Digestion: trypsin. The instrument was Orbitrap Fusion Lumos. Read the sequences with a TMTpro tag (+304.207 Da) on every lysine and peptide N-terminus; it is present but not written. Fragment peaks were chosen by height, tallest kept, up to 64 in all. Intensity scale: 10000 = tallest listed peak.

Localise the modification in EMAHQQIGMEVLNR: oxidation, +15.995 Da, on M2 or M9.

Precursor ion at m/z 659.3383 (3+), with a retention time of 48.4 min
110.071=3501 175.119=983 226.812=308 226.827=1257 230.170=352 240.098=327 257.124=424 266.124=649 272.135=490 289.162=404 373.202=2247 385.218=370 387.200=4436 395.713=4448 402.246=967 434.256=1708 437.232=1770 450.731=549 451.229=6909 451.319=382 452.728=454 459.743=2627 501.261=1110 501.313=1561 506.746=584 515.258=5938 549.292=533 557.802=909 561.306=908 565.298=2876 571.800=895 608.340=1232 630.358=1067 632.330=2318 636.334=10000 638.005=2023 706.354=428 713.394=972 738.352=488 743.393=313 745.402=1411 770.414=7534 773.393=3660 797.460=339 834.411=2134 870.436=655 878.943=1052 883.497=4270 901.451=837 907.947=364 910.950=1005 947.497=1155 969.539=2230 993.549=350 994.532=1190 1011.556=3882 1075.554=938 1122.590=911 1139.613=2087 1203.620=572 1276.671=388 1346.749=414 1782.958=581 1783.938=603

A fit to b5^2+ at 451.229, b6^2+ at 515.258 and b3 at 636.334 is obtained with M9 and not with M2. The modification is assigned to M9: EMAHQQIGM(ox)EVLNR.

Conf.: 99%
Fragment annotation: Imm-H 110.071, y1 175.119, int. QQ 257.124, int. HQ 266.124, y2-17 272.135, y2 289.162, y3-17 385.218, b4^2+ 387.200, y3 402.246, b1 434.256, b5^2+ 451.229, y4 501.313, b6-17^2+ 506.746, b6^2+ 515.258, b2 565.298, b7^2+ 571.800, a3 608.340, y5 630.358, b3 636.334, precursor-64^3+ 638.005, y12^2+ 706.354, y6-64 713.394, b10^2+ 738.352, a4 745.402, y7-64 770.414, b4 773.393, y7 834.411, y8-64 883.497, b5 901.451, y8 947.497, y9-64 1011.556, y9 1075.554, y10-64 1139.613, y10 1203.620, y11-64 1276.671